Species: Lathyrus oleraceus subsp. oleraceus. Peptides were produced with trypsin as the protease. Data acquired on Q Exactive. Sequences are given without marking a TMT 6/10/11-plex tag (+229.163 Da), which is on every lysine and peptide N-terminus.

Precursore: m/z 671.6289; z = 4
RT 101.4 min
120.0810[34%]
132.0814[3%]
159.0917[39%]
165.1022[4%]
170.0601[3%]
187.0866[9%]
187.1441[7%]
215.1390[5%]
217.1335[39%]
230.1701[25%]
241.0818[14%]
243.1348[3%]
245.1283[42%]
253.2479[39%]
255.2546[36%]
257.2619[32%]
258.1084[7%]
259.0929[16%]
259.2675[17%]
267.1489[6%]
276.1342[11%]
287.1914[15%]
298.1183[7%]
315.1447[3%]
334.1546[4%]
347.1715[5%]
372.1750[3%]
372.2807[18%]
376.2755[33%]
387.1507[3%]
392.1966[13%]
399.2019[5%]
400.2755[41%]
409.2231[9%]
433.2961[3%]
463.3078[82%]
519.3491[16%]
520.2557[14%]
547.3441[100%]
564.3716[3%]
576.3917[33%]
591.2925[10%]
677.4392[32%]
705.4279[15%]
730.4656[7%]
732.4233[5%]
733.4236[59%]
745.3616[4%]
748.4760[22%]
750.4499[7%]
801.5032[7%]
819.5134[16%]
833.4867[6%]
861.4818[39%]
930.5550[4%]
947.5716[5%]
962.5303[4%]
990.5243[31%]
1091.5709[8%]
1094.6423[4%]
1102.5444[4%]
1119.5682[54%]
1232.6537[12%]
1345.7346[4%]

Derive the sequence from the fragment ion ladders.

The precursor has m/z 671.6289 and charge 4+, which gives a neutral mass of 2682.486 Da.

For the y series, read from the C-terminus and start from water plus a proton (19.018):
y1 376.2755: +357.2577 = K(+229.16)
y2 463.3078: +87.0323 = S
y3 576.3917: +113.0839 = L/I
y4 677.4392: +101.0475 = T
y5 748.4760: +71.0368 = A
y6 819.5134: +71.0374 = A
y7 947.5716: +128.0582 = Q
y8 1094.6423: +147.0707 = F
Remaining mass between the last y ion and MH+: 1588.85 = a gap that this step does not resolve

b series, read from the N-terminus, starting from a proton (1.007):
b1 287.1914: +286.1841 = G with the terminal +229.16
b2 400.2755: +113.0841 = L/I
b3 547.3441: +147.0686 = F
b4 733.4236: +186.0795 = W
b5 861.4818: +128.0582 = Q
b6 990.5243: +129.0425 = E
b7 1119.5682: +129.0439 = E
b8 1232.6537: +113.0855 = L/I
b9 1345.7346: +113.0809 = L/I

Between the cleavages of b 1345.7346 and y 1094.6423, by the precursor mass: 244.12 = possibly F + P, or L/I + M (order not shown)

That gives GLFWQEELL(244.12 Da)FQAATLSK; these steps do not settle the rest. Each L may be isoleucine.

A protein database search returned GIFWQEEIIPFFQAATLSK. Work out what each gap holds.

PF weighs 244.121, for the gap of 244.12.
Calculated mass 2682.483 Da; observed 2682.486 Da.

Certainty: confident
Interpreted peaks:
y1 376.2755
y2 463.3078
y3 576.3917
y4 677.4392
y5 748.4760
y6 819.5134
y7 947.5716
y8 1094.6423
b1 287.1914
b2 400.2755
b3 547.3441
b4 733.4236
b5 861.4818
b6 990.5243
b7 1119.5682
b8 1232.6537
b9 1345.7346
y5-H2O 730.4656
y6-H2O 801.5032
b7-NH3 1102.5444
a2 372.2807
a3 519.3491
a4 705.4279
a5 833.4867
a6 962.5303
a7 1091.5709
int TL-CO 187.1441
int TL 215.1390
int PF-CO 217.1335
int EE-H2O 241.0818
int EI 243.1348
int PF 245.1283
int QE 258.1084
int EE 259.0929
int FQ 276.1342
int WQ 315.1447
int FW 334.1546
int FQA 347.1715
int EEI 372.1750
int QEE 387.1507
int PFF 392.1966
int PFFQ 520.2557
int PFFQA 591.2925
imm(F) 120.0810
imm(W) 159.0917
intact tag 230.1701